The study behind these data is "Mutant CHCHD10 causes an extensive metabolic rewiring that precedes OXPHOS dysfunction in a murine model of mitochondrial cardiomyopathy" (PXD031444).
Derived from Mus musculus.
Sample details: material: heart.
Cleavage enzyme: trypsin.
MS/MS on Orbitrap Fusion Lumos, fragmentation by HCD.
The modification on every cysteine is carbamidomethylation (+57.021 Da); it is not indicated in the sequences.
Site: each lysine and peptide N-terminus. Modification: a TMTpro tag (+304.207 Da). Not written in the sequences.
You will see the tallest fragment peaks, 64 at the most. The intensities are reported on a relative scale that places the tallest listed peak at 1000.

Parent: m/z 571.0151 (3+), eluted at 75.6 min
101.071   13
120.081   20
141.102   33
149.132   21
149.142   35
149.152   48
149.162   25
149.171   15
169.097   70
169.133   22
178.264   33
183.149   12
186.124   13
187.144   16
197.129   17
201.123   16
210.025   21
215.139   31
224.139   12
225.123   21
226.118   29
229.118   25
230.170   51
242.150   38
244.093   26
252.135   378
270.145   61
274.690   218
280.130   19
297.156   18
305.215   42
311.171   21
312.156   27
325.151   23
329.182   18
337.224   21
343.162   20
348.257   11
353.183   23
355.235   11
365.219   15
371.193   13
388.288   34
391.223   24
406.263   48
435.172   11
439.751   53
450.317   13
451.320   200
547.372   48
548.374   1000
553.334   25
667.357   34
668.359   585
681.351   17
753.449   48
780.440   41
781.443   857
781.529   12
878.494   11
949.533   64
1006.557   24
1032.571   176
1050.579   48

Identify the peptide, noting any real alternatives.
TFDLPATIPK [near certain, 99%]

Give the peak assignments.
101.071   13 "none"
120.081   20 "Imm-F"
141.102   33 "PA-CO internal"
149.132   21 "none"
149.142   35 "none"
149.152   48 "none"
149.162   25 "none"
149.171   15 "none"
169.097   70 "PA internal"
169.133   22 "none"
178.264   33 "none"
183.149   12 "none"
186.124   13 "none"
187.144   16 "TI-CO internal"
197.129   17 "TI-H2O internal"
201.123   16 "DL-CO internal"
210.025   21 "none"
215.139   31 "TI internal"
224.139   12 "none"
225.123   21 "none"
226.118   29 "none"
229.118   25 "DL internal"
230.170   51 "none"
242.150   38 "none"
244.093   26 "none"
252.135   378 "PAT-H2O internal"
270.145   61 "PAT internal"
274.690   218 "y(2)(2+)"
280.130   19 "none"
297.156   18 "none"
305.215   42 "intact tag"
311.171   21 "none"
312.156   27 "none"
325.151   23 "none"
329.182   18 "none"
337.224   21 "none"
343.162   20 "none"
348.257   11 "none"
353.183   23 "none"
355.235   11 "none"
365.219   15 "none"
371.193   13 "none"
388.288   34 "none"
391.223   24 "none"
406.263   48 "b(1)"
435.172   11 "none"
439.751   53 "none"
450.317   13 "none"
451.320   200 "y(1)"
547.372   48 "none"
548.374   1000 "y(2)"
553.334   25 "b(2)"
667.357   34 "none"
668.359   585 "b(3)"
681.351   17 "none"
753.449   48 "a(4)"
780.440   41 "none"
781.443   857 "b(4)"
781.529   12 "none"
878.494   11 "b(5)"
949.533   64 "b(6)"
1006.557   24 "none"
1032.571   176 "b(7)-H2O"
1050.579   48 "b(7)"

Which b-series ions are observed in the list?
b1, b2, b3, b4, b5, b6 and b7.

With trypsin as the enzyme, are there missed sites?
Missed sites: 0.

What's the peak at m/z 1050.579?
That's b(7) at m/z 1050.579, in other words the first 7 residues (TFDLPAT), charge 1+.

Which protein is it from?
Intercellular adhesion molecule 1 (Icam1, P13597), residues 213 to 222.